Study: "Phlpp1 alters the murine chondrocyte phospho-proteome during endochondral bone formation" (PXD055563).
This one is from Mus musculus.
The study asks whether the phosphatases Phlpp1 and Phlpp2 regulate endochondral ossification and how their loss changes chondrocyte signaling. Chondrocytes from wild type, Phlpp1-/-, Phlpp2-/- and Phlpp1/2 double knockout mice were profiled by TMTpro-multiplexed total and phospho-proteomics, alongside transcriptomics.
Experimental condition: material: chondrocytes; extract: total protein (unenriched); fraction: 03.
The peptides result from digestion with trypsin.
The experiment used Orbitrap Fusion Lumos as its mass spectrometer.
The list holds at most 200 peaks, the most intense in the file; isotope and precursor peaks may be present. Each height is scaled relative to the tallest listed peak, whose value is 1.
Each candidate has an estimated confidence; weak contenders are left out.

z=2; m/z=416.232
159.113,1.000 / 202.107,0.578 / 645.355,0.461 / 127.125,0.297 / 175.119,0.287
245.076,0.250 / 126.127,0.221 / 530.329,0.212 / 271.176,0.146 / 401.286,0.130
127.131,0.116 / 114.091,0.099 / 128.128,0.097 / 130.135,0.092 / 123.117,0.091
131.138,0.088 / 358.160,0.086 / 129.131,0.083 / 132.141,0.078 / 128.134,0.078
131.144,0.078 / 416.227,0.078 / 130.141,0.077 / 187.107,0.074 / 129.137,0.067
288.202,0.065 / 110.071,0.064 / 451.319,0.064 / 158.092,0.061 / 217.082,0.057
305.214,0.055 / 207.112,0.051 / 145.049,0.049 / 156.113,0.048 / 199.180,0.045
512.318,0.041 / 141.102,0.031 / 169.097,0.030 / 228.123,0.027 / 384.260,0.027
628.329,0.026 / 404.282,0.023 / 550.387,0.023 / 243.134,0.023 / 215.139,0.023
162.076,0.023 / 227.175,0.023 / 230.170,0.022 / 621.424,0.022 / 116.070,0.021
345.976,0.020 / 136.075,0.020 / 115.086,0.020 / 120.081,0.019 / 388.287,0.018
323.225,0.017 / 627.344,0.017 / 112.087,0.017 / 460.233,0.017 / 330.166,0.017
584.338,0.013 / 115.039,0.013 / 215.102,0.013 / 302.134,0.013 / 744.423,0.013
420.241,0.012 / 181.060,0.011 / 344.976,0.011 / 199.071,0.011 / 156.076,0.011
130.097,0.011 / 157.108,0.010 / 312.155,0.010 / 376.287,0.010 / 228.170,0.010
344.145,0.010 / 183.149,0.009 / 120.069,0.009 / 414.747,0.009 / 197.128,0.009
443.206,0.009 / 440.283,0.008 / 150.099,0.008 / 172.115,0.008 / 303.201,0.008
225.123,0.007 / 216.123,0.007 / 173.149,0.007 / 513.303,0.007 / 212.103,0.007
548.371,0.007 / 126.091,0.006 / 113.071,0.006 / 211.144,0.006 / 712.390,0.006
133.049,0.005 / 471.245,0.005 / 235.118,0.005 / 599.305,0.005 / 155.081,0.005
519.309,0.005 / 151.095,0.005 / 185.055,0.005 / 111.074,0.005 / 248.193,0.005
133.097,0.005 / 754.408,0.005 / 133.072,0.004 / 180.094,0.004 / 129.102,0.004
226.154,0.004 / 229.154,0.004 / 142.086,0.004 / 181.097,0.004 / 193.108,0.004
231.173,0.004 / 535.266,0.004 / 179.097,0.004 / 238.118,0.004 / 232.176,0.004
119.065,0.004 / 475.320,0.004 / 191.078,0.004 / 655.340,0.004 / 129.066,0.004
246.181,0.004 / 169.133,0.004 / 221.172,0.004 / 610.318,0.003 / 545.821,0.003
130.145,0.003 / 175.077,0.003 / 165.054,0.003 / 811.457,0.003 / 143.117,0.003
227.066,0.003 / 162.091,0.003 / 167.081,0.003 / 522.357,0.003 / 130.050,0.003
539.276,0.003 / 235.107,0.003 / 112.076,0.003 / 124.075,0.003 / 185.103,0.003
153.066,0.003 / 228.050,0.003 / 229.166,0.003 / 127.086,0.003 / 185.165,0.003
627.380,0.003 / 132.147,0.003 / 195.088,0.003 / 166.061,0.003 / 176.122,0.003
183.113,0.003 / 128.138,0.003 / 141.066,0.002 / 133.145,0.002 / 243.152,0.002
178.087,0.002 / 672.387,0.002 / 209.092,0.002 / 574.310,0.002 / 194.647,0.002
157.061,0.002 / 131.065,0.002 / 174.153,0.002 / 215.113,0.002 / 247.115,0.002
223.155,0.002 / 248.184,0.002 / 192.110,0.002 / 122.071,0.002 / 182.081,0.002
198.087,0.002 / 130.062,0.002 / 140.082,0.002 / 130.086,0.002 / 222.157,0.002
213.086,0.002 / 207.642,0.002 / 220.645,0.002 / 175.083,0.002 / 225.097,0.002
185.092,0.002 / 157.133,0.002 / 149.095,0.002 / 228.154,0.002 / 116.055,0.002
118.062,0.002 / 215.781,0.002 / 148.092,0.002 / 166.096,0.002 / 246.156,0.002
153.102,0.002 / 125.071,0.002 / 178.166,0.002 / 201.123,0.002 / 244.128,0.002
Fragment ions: 175.119 = y1 | 288.202 = y2 | 401.286 = y3 | 245.076 = b2 | 157.108 = y1-18 | 158.092 = y1-17 | 271.176 = y2-17 | 384.260 = y3-17 | 227.066 = b2-18 | 217.082 = a2 | 302.134 = int. DSV | 112.087 = imm R-17 | 126.127 = reporter | 127.125 = reporter | 127.131 = reporter | 128.128 = reporter | 128.134 = reporter | 128.138 = reporter | 129.131 = reporter | 129.137 = reporter | 130.135 = reporter | 130.141 = reporter | 130.145 = reporter | 131.138 = reporter | 131.144 = reporter | 132.141 = reporter | 132.147 = reporter | 133.145 = reporter | 176.122 = y1 isotope
Proposed peptides:
- [+42.0106]-SDSVILR (prob. 95%)
Modifications: acetylation on the N-terminus | Molecular formula: C35H62N10O13 | Calculated mass: 830.4498 Da | Matched intensity: 37% | Cleavages seen: 4 of 6 | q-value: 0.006 | Precursor neutral mass: 830.449 Da | Order not shown by the fragments: S1-D2, S3-V4